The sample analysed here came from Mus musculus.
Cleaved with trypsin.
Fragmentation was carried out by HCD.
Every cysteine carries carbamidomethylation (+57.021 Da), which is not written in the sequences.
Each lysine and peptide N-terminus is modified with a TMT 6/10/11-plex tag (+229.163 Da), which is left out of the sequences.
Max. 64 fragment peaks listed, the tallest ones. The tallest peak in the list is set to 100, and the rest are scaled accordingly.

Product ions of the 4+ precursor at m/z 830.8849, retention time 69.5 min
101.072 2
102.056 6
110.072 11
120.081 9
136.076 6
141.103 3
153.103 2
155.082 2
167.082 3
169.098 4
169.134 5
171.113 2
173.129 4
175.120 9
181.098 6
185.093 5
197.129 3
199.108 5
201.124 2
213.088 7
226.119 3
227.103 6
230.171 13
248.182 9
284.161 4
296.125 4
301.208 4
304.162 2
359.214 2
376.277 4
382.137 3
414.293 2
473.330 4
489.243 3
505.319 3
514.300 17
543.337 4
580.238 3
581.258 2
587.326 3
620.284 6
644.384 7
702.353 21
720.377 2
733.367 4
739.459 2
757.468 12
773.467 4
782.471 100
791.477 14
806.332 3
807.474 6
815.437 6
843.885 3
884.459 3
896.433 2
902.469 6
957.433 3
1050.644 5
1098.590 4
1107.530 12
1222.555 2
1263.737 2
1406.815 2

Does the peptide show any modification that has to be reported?
Yes. Modification entry: phosphorylation on T8.

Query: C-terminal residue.
R (arginine).

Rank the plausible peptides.
ELDDISLT(ph)PDPEPTHEDPNYLMANER
Confidence: 0.95

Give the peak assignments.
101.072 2 unassigned
102.056 6 E immonium
110.072 11 H immonium
120.081 9 unassigned
136.076 6 Y immonium
141.103 3 unassigned
153.103 2 unassigned
155.082 2 unassigned
167.082 3 unassigned
169.098 4 unassigned
169.134 5 unassigned
171.113 2 unassigned
173.129 4 unassigned
175.120 9 y1
181.098 6 unassigned
185.093 5 unassigned
197.129 3 unassigned
199.108 5 unassigned
201.124 2 unassigned
213.088 7 unassigned
226.119 3 unassigned
227.103 6 unassigned
230.171 13 whole tag
248.182 9 unassigned
284.161 4 unassigned
296.125 4 unassigned
301.208 4 unassigned
304.162 2 y2
359.214 2 b1
376.277 4 unassigned
382.137 3 int SLT(ph)
414.293 2 unassigned
473.330 4 unassigned
489.243 3 y4
505.319 3 unassigned
514.300 17 unassigned
543.337 4 unassigned
580.238 3 int PTHED
581.258 2 unassigned
587.326 3 b3
620.284 6 y5
644.384 7 unassigned
702.353 21 b4
720.377 2 unassigned
733.367 4 y6
739.459 2 unassigned
757.468 12 unassigned
773.467 4 unassigned
782.471 100 unassigned
791.477 14 unassigned
806.332 3 unassigned
807.474 6 unassigned
815.437 6 b5
843.885 3 y14^2
884.459 3 b6-H2O
896.433 2 y7
902.469 6 b6
957.433 3 unassigned
1050.644 5 unassigned
1098.590 4 b8-H3PO4
1107.530 12 y9
1222.555 2 y10
1263.737 2 unassigned
1406.815 2 unassigned

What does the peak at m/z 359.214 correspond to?
Peak at m/z 359.214, assigned b1: the first residue (E), charge 1+.

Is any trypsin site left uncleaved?
Zero.

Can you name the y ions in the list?
y1, y2, y4, y5, y6, y7, y9, y10 and y14.